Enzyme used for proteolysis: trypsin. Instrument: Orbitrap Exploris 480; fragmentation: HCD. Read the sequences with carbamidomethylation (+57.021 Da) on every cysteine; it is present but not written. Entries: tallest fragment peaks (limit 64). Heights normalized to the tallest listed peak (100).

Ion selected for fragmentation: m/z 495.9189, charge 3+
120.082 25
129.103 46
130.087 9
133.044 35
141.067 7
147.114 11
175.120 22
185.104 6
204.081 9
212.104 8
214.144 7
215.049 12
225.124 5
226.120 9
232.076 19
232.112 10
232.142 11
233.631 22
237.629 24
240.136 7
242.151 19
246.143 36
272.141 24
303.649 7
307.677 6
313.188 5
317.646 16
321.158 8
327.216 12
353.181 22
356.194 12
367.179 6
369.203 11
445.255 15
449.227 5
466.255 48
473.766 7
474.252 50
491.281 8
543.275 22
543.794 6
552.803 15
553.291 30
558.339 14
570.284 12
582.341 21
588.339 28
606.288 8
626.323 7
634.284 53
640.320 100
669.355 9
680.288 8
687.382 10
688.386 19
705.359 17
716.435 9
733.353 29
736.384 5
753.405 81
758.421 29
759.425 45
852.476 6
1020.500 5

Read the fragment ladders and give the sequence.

Precursor m/z = 495.9189, charge = 3+, neutral mass = 1484.735 Da.

y series, reading in from the C-terminus, initial value water plus a proton (19.018):
y1 175.120: +156.102 = R
y2 232.142: +57.022 = G
y3 369.203: +137.061 = H
y4 466.255: +97.052 = P
y5 553.291: +87.036 = S
y6 640.320: +87.029 = S
y7 753.405: +113.085 = L/I
y8 852.476: +99.071 = V
From the last y ion up to MH+: 633.27 = an unresolved gap

b ions, from the N-terminus, starting at a proton (1.007):
b? 327.216: +326.209 = an unresolved gap
b? 474.252: +147.036 = M(+15.99)
b? 634.284: +160.032 = C(+57.02)
b? 733.353: +99.069 = V
b? 1020.500: +287.147 = possibly M + R

Result: [gap 326.209]M(ox)CVLSSPHGR, incomplete where a mass is shown. Any L could be I.

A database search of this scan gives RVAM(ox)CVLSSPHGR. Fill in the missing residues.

326.209 = RVA (calculated 326.207)
The peptide's calculated mass is 1484.734 Da.

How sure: 0.99
Interpreted peaks: {"120.082": "b2-NH3^2", "133.044": "C(cam) immonium", "175.120": "y1", "185.104": "y3^2", "232.142": "y2", "233.631": "y4^2", "237.629": "b4^2", "317.646": "b5^2", "327.216": "b3", "367.179": "b6^2", "369.203": "y3", "449.227": "y4-NH3", "466.255": "y4", "474.252": "b4", "553.291": "y5", "570.284": "b5-CH4SO", "606.288": "a5", "634.284": "b5", "640.320": "y6", "669.355": "b6-CH4SO", "705.359": "a6", "733.353": "b6", "736.384": "y7-NH3", "753.405": "y7", "852.476": "y8", "1020.500": "b9"}